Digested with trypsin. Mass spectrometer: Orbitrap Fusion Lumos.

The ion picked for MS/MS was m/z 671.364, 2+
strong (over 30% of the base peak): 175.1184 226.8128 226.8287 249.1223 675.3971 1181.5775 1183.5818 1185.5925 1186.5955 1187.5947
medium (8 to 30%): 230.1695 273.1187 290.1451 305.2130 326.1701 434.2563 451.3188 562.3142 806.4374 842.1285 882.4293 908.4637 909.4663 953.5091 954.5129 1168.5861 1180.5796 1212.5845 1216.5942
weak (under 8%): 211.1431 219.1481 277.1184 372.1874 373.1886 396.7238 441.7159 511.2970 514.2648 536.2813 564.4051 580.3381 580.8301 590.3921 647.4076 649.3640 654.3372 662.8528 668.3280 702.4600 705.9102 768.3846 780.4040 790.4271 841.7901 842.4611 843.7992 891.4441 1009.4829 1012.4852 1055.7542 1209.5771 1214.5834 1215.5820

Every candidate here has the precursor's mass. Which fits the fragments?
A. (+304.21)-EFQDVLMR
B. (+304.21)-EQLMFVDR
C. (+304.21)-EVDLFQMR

B; (+304.21)-EQLMFVDR.

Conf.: 99%
Labelled peaks: 175.1184 (y1), 273.1187 (y2-17), 290.1451 (y2), 305.2130 (cleaved tag), 372.1874 (y3-17), 373.1886 (internal-QLM), 434.2563 (b1), 536.2813 (y4), 562.3142 (b2), 647.4076 (a3), 662.8528 (precursor-17^2+), 675.3971 (b3), 780.4040 (y6), 806.4374 (b4), 891.4441 (y7-17), 908.4637 (y7), 953.5091 (b5)